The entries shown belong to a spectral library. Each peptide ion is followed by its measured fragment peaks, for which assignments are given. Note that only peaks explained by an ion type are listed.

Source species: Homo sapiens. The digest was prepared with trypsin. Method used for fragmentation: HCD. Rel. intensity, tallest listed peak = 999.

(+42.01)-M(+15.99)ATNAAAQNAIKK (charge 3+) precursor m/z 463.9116
- 101.071;292 <Imm-Q>
- 129.102;698 <y1-H2O>
- 130.086;277 <y1-NH3>
- 147.112;336 <y1>
- 243.080;216 <b2-H2O>
- 275.209;441 <y2>
- 314.148;128 <internal AQN>
- 386.741;336 <y7++>
- 388.293;277 <y3>
- 422.258;260 <y8++>
- 458.173;149 <b4-H2O>
- 476.188;266 <b4>
- 514.799;218 <y10++>
- 547.218;999 <b5>
- 565.321;203 <y11++>
- 573.375;633 <y5>
- 772.472;850 <y7>
- 914.554;196 <y9>
Probability: 0.99

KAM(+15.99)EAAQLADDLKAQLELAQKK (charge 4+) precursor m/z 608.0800
- 101.072;249 <Imm-Q>
- 102.056;149 <Imm-E>
- 129.102;999 <y1-H2O>
- 130.087;150 <y1-NH3>
- 147.113;214 <y1>
- 183.113;69 <b2-NH3>
- 275.207;74 <y2>
- 302.099;86 <internal ADD>
- 474.304;63 <y4>
- 476.216;88 <b4>
- 523.262;70 <b10++>
- 547.254;106 <b5>
- 587.394;58 <y5>
- 618.292;180 <b6>
- 682.353;62 <b7-CH4SO>
- 746.348;238 <b7>
- 750.431;89 <y13++>
- 785.943;92 <y14++>
- 1028.615;136 <y9>
Probability: 0.99

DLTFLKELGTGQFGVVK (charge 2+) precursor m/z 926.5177
- 101.071;248 <Imm-Q>
- 120.081;999 <Imm-F>
- 129.102;563 <y1-H2O>
- 147.113;372 <y1>
- 201.123;300 <a2>
- 221.129;145 <internal TF-CO>
- 229.118;390 <b2>
- 246.182;443 <y2>
- 249.124;201 <internal TF>
- 312.155;428 <b3-H2O>
- 330.167;507 <b3>
- 402.271;227 <y4>
- 459.224;577 <b4-H2O>
- 477.233;345 <b4>
- 549.342;200 <y5>
- 590.318;275 <b5>
- 734.419;183 <y7>
- 847.458;408 <b7>
- 892.492;788 <y9>
- 917.499;151 <parent-H2O++>
- 918.011;272 <parent-NH3++>
- 960.549;298 <b8>
- 1005.573;497 <y10>
- 1116.599;149 <y11-H2O>
- 1134.624;592 <y11>
- 1135.622;607 <y11 M+1>
- 1262.716;442 <y12>
- 1263.713;457 <y12 M+1>
- 1375.798;209 <y13>
Probability: 0.99